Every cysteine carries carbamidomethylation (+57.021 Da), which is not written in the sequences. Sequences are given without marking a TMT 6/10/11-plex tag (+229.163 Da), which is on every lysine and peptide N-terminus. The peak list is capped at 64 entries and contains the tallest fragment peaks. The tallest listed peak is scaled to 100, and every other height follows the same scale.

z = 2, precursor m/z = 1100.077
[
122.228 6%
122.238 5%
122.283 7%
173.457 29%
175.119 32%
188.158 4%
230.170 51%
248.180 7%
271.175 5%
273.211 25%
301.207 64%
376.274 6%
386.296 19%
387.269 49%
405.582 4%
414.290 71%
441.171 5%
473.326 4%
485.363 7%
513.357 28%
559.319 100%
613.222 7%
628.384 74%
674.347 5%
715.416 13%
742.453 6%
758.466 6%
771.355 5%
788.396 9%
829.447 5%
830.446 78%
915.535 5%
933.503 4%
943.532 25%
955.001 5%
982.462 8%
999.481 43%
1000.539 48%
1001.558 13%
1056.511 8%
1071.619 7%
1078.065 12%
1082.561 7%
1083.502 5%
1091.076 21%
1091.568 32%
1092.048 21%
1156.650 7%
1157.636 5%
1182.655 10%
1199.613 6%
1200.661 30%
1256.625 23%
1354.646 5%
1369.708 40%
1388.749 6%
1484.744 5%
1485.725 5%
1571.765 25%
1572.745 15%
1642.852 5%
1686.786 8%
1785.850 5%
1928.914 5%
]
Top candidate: AIVN(deam)SDLGVTPNNDGDVIR [0.99]
Molecular formula: C90[13C]4H156N25[15N]O34; Share of listed intensity explained: 82%; Cleavages seen: 14 of 18; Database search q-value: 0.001; Residues whose order the peaks leave open: V9-T10, P11-N12, G15-D16, V17-I18
Annotation:
175.119 → y1 +R
387.269 → y3 +VI
559.319 → y5 +GD
674.347 → y6 +D
788.396 → y7 +N
999.481 → y9 +PN
1199.613 → y11 +VT
1256.625 → y12 +G
1369.708 → y13 +L
1484.744 → y14 +D
1571.765 → y15 +S
1686.786 → y16 +N(deam)
1785.850 → y17 +V
301.207 → b1 +A
414.290 → b2 +I
513.357 → b3 +V
628.384 → b4 +N(deam)
715.416 → b5 +S
830.446 → b6 +D
943.532 → b7 +L
1000.539 → b8 +G
1200.661 → b10 +VT
271.175 → y2-NH3
771.355 → y7-NH3
982.462 → y9-NH3
1083.502 → y10-NH3
1182.655 → b10-H2O
273.211 → a1
386.296 → a2
485.363 → a3
915.535 → a7
1091.076 → p-H2O++
1091.568 → p-NH3++
441.171 → int PNND
613.222 → int PNNDGD
230.170 → whole tag

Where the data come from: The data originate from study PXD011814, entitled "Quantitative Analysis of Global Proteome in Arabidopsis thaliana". Taxonomy: Arabidopsis thaliana. Recorded for this sample: material: seedling. Proteins were digested with trypsin. Fragmentation was carried out by HCD, with Q Exactive as the instrument.